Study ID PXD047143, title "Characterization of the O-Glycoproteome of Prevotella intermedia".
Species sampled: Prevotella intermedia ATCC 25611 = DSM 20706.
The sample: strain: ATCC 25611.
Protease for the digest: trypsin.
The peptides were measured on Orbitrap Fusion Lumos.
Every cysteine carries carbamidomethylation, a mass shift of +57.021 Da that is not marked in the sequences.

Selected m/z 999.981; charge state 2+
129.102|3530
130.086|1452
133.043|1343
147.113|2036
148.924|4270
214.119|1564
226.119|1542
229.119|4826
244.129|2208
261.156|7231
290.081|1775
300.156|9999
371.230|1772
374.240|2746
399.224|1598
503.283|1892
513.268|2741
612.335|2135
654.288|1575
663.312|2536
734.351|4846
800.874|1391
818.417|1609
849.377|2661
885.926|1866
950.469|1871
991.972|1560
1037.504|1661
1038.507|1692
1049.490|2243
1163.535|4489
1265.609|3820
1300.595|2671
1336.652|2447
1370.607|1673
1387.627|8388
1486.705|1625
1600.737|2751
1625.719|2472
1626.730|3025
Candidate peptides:
1. LDAVNVSHNSLDACELNK (prob. 0.99)
Theoretical neutral mass: 1997.9477 Da
Backbone bonds with an ion: 16 of 17
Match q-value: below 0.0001
Precursor neutral mass: 1997.947 Da
Identified fragments: 147.113 (y1 +K), 261.156 (y2 +N), 374.240 (y3 +L), 503.283 (y4 +E), 663.312 (y5 +C), 734.351 (y6 +A), 849.377 (y7 +D), 1049.490 (y9 +SL), 1163.535 (y10 +N), 1300.595 (y11 +H), 1387.627 (y12 +S), 1486.705 (y13 +V), 1600.737 (y14 +N), 800.874 (y14++), 885.926 (y16++ +AV), 229.119 (b2 +LD), 300.156 (b3 +A), 399.224 (b4 +V), 513.268 (b5 +N), 612.335 (b6 +V), 950.469 (b9 +SHN), 1037.504 (b10 +S), 1265.609 (b12 +LD), 1336.652 (b13 +A), 1625.719 (b15 +CE), 129.102 (y1-H2O), 130.086 (y1-NH3), 244.129 (y2-NH3), 1370.607 (y12-NH3), 818.417 (b8-H2O), 371.230 (a4), 214.119 (VN internal), 290.081 (CE internal), 133.043 (C(cam) immonium), 1038.507 (b10 M+1), 1626.730 (b15 M+1)